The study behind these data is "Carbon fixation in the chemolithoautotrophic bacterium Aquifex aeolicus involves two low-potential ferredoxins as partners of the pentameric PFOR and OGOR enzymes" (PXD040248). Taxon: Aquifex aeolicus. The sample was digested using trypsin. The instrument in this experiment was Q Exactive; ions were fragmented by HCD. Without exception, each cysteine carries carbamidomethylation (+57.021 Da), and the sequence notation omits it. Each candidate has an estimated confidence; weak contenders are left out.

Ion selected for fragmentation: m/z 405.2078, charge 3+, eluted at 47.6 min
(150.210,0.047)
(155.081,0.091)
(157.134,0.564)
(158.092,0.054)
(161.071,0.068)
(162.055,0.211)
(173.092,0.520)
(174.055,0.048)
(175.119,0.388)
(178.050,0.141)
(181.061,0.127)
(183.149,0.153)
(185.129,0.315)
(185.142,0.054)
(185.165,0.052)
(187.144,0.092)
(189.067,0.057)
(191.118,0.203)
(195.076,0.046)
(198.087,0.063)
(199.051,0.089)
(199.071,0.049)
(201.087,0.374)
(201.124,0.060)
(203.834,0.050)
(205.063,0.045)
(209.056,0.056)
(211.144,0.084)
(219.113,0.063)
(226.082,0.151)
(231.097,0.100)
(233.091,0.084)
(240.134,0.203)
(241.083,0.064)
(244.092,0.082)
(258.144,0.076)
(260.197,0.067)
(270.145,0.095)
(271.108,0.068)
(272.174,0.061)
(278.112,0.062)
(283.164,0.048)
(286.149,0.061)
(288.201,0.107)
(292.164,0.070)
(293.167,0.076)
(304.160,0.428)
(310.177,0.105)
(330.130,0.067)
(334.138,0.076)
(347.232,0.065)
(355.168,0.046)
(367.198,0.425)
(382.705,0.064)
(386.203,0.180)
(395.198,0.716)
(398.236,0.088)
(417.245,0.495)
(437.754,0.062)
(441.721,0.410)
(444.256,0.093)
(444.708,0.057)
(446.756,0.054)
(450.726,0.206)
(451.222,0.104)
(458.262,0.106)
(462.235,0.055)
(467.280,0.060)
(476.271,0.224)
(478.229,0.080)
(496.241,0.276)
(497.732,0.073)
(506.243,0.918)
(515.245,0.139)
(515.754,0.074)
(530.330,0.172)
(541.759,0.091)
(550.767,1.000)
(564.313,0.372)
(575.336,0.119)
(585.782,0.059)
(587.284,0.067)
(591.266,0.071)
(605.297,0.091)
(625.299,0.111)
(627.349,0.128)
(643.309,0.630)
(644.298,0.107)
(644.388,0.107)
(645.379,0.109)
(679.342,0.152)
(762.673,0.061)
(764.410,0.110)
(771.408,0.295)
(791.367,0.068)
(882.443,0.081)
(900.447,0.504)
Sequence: LAEEKFEGYK 99%
PTMs: none
Elemental formula: C56H84N12O18
Monoisotopic mass: 1212.6027 Da
Error: -0.9 ppm
Intensity explained: 42%
Backbone bonds with an ion: 8 of 9
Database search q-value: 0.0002
Protein match: Valine--tRNA ligase (valS, O67411)
Protein positions: 839-848
Protein's organism: Aquifex aeolicus
Neutral mass: 1212.602 Da
Order taken from the database: Y9-K10
Peak identities: y2+ 310.177; y3+ 367.198; y4+ 496.241; y5+ 643.309; y6+ 771.408; y6++ 386.203; y7+ 900.447; y7++ 450.726; y8++ 515.245; y9++ 550.767; b2+ 185.129; y2-H2O+ 292.164; y4-H2O+ 478.229; y5-H2O+ 625.299; y7-H2O+ 882.443; y7-H2O++ 441.721; y8-H2O++ 506.243; y9-H2O++ 541.759; a2+ 157.134; internal AEE 330.130; internal FEG 334.138; internal KFEG 462.235